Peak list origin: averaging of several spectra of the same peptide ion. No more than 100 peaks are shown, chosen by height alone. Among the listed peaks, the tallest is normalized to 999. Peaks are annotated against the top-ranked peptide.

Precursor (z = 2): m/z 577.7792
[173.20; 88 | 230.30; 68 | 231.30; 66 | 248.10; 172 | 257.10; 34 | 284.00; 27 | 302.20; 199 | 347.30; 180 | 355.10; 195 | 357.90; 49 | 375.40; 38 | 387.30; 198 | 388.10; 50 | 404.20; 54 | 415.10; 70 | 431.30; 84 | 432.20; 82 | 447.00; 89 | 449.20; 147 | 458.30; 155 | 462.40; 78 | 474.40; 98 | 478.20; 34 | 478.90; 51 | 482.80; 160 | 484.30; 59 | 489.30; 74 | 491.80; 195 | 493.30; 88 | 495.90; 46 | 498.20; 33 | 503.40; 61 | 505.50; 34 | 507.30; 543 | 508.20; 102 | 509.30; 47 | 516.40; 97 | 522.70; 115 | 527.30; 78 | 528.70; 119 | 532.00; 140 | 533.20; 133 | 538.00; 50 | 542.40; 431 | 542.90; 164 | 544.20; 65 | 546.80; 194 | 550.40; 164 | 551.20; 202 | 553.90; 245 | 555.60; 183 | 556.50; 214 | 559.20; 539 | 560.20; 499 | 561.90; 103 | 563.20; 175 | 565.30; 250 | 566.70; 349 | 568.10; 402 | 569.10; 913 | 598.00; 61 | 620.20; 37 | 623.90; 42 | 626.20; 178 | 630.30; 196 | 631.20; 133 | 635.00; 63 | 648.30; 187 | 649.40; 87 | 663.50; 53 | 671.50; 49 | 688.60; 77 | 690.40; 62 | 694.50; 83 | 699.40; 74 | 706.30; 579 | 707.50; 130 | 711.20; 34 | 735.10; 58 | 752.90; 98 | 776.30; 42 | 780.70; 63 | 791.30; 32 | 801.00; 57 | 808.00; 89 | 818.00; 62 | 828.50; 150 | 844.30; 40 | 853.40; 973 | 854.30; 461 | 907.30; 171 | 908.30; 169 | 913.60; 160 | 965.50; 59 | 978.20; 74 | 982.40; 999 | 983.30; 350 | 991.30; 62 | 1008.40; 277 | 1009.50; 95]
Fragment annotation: 248.10 -> y2 +TK, 347.30 -> y3 +V, 507.30 -> y4 +C[+57.0215], 706.30 -> y6 +QA, 853.40 -> y7 +F, 982.40 -> y8 +E, 491.80 -> y8^2, 527.30 -> y9^2 +A, 173.20 -> b2 +TA, 302.20 -> b3 +E, 449.20 -> b4 +F, 648.30 -> b6 +QA, 907.30 -> b8 +C[+57.0215]V, 1008.40 -> b9 +T, 489.30 -> y4-18, 965.50 -> y8-17, 559.20 -> b5-18, 630.30 -> b6-18, 791.30 -> b7-17, 991.30 -> b9-17, 569.10 -> p-18^2, 508.20 -> y4 isotope, 649.40 -> b6 isotope, 854.30 -> y7 isotope, 983.30 -> y8 isotope, 1009.50 -> b9 isotope
Ranked matches:
- TAEFQAC[+57.0215]VTK, probability 0.99
Molecular formula: C49H79N13O17S | Theoretical neutral mass: 1153.5438 Da | Share of listed intensity explained: 48% | Taxon: Schizosaccharomyces pombe

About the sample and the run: Sample organism: Schizosaccharomyces pombe. Spectra were acquired by CID fragmentation. Expect fragment mass errors of up to 0.5 m/z.